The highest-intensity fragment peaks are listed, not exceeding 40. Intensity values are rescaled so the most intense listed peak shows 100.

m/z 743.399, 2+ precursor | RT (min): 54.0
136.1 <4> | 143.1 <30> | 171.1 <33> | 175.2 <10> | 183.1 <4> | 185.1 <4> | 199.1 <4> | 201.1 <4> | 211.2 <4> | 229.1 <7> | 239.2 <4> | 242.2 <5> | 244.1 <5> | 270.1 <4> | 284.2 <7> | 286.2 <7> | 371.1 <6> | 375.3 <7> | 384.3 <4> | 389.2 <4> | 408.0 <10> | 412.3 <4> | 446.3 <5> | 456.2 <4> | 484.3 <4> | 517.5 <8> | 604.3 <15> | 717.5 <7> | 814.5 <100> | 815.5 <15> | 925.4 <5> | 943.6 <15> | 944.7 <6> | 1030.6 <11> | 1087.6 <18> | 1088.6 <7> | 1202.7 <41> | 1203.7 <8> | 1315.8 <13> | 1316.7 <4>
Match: AVLN[Deamidated]GSEPISAATVR
Confidence in the match: 0.98
Modified residues: deamidation on N4
Calculated monoisotopic mass: 1484.7835 Da
Explained intensity: 82%
Bonds covered: 12 of 14
Taxon: Mycolicibacterium smegmatis
Residues whose order the peaks leave open: A1-V2, T13-V14
Identified fragments: 814.5: y8 | 1202.7: y12 | 171.1: b2 | 143.1: a2 | 1087.6: y11 | 815.5: y8 isotope | 604.3: y6 | 943.6: y9 | 1315.8: y13 | 1030.6: y10 | 408.0: y8++ | 175.2: y1 | 1203.7: y12 isotope | 517.5: y5 | 1088.6: y11 isotope | 717.5: y7 | 284.2: b3 | 375.3: y3 | 944.7: y9 isotope | 446.3: y4 | 1316.7: y13 isotope | 456.2: b5

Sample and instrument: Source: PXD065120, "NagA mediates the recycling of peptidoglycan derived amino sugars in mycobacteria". The sample was taken from Mycolicibacterium smegmatis. Recorded for this sample: material: whole cells; medium: Middlebrook 7H9; time: mid-exponential phase (OD600 0.8); genotype: nagA deletion mutant. enzyme=trypsin. For these measurements the instrument was Orbitrap Fusion. The fragment scans are low resolution (about ±0.5 m/z).